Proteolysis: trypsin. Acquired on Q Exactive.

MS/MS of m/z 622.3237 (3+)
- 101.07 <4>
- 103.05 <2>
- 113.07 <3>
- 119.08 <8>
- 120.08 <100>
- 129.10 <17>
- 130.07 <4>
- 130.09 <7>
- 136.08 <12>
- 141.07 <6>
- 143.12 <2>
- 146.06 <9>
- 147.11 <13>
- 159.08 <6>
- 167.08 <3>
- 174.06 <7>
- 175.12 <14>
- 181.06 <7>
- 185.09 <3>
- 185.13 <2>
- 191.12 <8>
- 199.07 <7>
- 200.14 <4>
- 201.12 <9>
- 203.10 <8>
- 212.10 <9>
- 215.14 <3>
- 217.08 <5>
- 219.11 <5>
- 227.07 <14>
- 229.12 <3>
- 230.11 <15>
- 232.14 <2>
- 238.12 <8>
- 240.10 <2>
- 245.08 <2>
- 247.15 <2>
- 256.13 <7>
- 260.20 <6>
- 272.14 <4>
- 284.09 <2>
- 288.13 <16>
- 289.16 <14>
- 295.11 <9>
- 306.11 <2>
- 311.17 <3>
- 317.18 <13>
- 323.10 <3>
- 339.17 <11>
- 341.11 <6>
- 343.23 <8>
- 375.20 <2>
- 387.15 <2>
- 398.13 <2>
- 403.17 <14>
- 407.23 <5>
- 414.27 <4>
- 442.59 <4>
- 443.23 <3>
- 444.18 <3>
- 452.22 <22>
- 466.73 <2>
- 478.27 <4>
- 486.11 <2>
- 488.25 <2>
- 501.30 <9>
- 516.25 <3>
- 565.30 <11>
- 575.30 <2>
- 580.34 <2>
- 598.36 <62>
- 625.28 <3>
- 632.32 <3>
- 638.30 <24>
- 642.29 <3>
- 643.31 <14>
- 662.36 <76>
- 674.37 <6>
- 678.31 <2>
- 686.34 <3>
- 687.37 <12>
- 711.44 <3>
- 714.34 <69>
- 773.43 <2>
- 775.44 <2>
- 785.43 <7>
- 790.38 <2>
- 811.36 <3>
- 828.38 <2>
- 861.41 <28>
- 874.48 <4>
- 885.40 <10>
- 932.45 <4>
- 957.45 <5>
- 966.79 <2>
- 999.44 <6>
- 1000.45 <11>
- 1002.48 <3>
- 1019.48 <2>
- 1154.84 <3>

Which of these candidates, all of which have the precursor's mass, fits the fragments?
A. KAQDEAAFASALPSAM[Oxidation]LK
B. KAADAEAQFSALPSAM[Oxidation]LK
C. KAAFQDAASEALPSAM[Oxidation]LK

Pick A, KAQDEAAFASALPSAM[Oxidation]LK.

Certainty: firm, 99%
Fragment assignments: immonium F = 120.08, y6 = 662.36, b7 = 714.34, y6-64 = 598.36, b8 = 861.41, y1-18 = 129.10, int(ASA) = 230.11, int(PSAM[Oxidation]) = 403.17, b6 = 643.31, y1 = 147.11, y5 = 565.30, int(ASA-18) = 212.10, y5-64 = 501.30, int(PSA-18) = 238.12, y3-64 = 343.23, y1-17 = 130.09, int(PSA) = 256.13, y2 = 260.20, y3 = 407.23, immonium Q = 101.07, y4 = 478.27, b9 = 932.45, y4-64 = 414.27, b2 = 200.14, y7-64 = 711.44, int(AQDE) = 444.18, b4 = 443.23, b3-17 = 311.17, b10 = 1019.48, y7 = 775.44, int(SAM[Oxidation]) = 306.11, b9(2+) = 466.73, int(DEAA) = 387.15